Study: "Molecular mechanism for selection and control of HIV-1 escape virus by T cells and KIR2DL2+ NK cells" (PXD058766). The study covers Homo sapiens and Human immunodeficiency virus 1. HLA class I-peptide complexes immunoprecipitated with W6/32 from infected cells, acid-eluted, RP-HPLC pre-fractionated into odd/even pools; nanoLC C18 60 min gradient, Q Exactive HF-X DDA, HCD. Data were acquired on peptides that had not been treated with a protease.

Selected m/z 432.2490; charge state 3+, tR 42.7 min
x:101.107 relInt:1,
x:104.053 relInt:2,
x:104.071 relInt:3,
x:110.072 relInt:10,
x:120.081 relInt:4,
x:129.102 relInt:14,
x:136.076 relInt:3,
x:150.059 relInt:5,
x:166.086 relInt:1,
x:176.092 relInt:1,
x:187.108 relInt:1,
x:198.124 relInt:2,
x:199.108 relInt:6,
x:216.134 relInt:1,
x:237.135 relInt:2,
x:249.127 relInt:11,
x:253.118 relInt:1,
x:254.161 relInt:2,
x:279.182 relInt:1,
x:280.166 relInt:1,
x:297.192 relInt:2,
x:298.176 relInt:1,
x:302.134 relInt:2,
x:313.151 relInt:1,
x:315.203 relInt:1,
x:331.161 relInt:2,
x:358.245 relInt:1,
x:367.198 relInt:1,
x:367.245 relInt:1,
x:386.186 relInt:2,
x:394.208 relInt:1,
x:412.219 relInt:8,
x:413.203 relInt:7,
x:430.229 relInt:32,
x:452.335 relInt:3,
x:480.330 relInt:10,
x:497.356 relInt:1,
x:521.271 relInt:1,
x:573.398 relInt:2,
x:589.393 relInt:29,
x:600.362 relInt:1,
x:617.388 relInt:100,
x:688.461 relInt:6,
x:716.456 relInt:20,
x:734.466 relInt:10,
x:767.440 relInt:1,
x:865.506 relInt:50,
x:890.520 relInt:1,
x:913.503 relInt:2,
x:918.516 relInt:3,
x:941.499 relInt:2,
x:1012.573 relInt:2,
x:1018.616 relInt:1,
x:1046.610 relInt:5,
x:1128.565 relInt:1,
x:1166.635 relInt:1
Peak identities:
* 150.06 = y1 +M
* 249.13 = y2 +V
* 386.19 = y3 +H
* 865.51 = y7
* 1166.64 = y10 +SVD
* 216.13 = b2 +KS
* 315.20 = b3 +V
* 430.23 = b4 +D
* 1046.61 = b9
* 198.12 = b2-H2O
* 199.11 = b2-NH3
* 297.19 = b3-H2O
* 298.18 = b3-NH3
* 412.22 = b4-H2O
* 413.20 = b4-NH3
* 101.11 = a1
* 1018.62 = a9
* 302.13 = internal SVD
* 367.25 = internal PRL
* 480.33 = internal PRLI
* 617.39 = internal PRLIH
* 716.46 = internal PRLIHV
* 104.05 = immonium M
* 110.07 = immonium H
Best hit: KSVDPRLIHVM (0.99)
Modifications: none
Calculated monoisotopic mass: 1293.7227 Da
Intensity explained: 72%
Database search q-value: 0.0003
Protein match: Lysine-specific demethylase 3B (KDM3B, Q7LBC6)
Protein's organism: Homo sapiens
Neutral mass: 1293.725 Da